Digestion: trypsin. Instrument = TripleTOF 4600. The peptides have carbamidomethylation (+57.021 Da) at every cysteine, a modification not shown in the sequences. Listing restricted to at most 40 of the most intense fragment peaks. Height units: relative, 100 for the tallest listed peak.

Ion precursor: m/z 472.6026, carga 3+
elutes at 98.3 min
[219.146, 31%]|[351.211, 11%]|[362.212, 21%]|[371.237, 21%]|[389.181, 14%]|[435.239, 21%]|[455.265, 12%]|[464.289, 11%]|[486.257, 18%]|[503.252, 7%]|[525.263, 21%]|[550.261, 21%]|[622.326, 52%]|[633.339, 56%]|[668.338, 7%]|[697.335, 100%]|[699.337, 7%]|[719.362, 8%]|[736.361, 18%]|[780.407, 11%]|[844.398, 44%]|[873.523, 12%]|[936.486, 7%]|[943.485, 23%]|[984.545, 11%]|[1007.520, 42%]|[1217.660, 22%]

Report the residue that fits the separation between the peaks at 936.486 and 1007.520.
The separation is 71.034, consistent with alanine (A) at residue mass 71.037.

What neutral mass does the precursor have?
The calculation (m/z − 1.00728) × 3 returns 1414.786 Da.

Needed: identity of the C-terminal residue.
K (lysine).

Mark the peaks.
[(622.326, "y5+"), (1007.520, "y9+"), (1217.660, "y11+"), (362.212, "y3+"), (525.263, "y4+"), (736.361, "y6+"), (389.181, "int PYQ"), (873.523, "b9-H2O+"), (936.486, "y8+")]

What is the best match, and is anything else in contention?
{"VVPIASLNPYQSK": "high, 99%"}